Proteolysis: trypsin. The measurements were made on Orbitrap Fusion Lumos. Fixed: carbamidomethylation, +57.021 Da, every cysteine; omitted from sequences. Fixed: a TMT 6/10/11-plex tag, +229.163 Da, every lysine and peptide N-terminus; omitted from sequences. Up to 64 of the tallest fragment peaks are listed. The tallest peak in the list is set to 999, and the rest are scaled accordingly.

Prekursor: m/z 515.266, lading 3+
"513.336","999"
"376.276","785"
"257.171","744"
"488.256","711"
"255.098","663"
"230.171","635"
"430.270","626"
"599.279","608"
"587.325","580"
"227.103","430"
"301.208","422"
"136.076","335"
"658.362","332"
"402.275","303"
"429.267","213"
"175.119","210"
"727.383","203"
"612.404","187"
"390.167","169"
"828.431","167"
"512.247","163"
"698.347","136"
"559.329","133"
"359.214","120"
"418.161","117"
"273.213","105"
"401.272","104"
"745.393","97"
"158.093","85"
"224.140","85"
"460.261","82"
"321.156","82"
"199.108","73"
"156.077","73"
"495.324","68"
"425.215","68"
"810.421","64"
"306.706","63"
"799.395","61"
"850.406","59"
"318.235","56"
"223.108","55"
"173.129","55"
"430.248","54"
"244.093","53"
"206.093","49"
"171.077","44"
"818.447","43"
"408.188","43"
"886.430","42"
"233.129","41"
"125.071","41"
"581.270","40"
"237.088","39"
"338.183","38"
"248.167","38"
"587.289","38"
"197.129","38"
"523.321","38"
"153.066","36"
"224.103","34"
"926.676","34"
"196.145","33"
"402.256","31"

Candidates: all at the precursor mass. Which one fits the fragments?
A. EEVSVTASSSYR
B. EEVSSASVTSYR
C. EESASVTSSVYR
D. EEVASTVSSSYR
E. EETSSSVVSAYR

EEVASTVSSSYR, candidate D. b and y ions matched to peaks: 8 for A, 6 for B, 4 for C, 13 for D and 5 for E.

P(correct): 99%
Fragment ions: b2 (488.256); whole tag (230.171); y5 (599.279); b3 (587.325); immonium Y (136.076); b4 (658.362); y1 (175.119); b5-18 (727.383); b6-18 (828.431); y4 (512.247); y6 (698.347); a3 (559.329); b1 (359.214); b5 (745.393); y1-17 (158.093); a2 (460.261); y2-17 (321.156); y3 (425.215); y7 (799.395); y3-17 (408.188); y8 (886.430); y5-18 (581.270); y2 (338.183)